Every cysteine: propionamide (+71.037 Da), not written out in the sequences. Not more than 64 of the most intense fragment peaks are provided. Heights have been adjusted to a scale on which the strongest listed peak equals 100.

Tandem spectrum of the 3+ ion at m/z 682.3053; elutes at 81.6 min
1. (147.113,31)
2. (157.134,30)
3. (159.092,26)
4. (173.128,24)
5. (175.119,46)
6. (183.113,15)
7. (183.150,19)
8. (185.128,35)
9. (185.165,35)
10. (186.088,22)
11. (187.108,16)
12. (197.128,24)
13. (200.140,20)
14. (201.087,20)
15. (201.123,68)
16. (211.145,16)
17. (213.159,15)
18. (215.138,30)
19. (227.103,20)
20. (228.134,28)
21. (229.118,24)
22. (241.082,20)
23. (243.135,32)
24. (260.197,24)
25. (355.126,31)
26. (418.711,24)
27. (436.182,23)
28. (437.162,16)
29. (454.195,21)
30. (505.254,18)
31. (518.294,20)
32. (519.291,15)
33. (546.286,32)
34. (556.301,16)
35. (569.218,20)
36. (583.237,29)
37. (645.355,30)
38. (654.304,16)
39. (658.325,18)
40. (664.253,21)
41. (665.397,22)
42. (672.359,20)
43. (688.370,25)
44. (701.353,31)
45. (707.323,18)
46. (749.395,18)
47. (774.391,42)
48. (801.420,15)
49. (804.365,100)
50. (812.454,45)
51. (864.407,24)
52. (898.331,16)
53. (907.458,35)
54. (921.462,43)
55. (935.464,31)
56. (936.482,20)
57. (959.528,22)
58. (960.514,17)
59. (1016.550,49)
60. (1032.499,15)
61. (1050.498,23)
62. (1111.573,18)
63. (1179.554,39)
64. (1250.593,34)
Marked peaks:
* 147.113 = y1+ +K
* 260.197 = y2+ +L
* 665.397 = y5+ +YEL
* 812.454 = y6+ +F
* 959.528 = y7+ +F
* 1016.550 = y8+ +G
* 664.253 = b7+
* 898.331 = b9+ +SM(+15.99)
Assignment: YGGEGAESM(+15.99)MGFFYELLK (65%); or YGGEGAESMM(+15.99)GFFYELLK (25%)
Localization is not certain.
Protein's organism: Bos taurus
Measured neutral mass: 2043.894 Da

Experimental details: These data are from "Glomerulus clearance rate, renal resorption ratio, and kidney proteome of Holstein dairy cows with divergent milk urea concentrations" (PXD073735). Species sampled: Bos taurus. Conditions of this sample: strain: German Holstein; material: kidney cortex and medulla; medium: total mixed ration, 15% crude protein. Protease for the digest: trypsin. Acquired on Q Exactive HF.